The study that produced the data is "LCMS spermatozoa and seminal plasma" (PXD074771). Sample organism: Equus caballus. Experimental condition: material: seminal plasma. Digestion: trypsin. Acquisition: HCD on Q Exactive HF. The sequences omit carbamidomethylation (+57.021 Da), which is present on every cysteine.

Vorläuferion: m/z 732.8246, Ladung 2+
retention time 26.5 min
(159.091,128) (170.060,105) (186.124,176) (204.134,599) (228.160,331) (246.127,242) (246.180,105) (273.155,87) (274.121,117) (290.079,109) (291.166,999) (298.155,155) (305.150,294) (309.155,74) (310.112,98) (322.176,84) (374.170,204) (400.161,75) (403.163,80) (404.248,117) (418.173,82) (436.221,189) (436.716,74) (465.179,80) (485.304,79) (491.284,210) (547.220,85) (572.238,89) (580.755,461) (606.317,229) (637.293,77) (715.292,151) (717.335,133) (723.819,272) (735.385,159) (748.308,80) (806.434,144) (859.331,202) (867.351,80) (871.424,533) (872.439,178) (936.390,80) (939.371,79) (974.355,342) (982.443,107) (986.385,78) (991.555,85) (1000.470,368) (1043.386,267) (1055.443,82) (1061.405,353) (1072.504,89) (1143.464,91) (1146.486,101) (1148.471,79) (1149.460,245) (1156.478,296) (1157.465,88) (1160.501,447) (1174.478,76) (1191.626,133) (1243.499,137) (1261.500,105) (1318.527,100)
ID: [Formyl]-YICEHQDSISGK [0.70]
Ions assigned:
m/z 204.134: y2
m/z 291.166: y3
m/z 404.248: y4
m/z 491.284: y5
m/z 606.317: y6
m/z 871.424: y8
m/z 436.221: y8++
m/z 1000.470: y9
m/z 1160.501: y10
m/z 580.755: y10++
m/z 637.293: y11++
m/z 305.150: b2
m/z 465.179: b3
m/z 859.331: b6
m/z 974.355: b7
m/z 1061.405: b8
m/z 1174.478: b9
m/z 1261.500: b10
m/z 1318.527: b11
m/z 186.124: y2-H2O
m/z 273.155: y3-H2O
m/z 717.335: y7-NH3
m/z 982.443: y9-H2O
m/z 1143.464: y10-NH3
m/z 572.238: y10-NH3++
m/z 1043.386: b8-H2O
m/z 1156.478: b9-H2O
m/z 1157.465: b9-NH3
m/z 1243.499: b10-H2O
m/z 1146.486: a9
m/z 723.819: parent-H2O++
m/z 246.127: internal-IC-CO
m/z 274.121: internal-IC
m/z 290.079: internal-CE
m/z 403.163: internal-ICE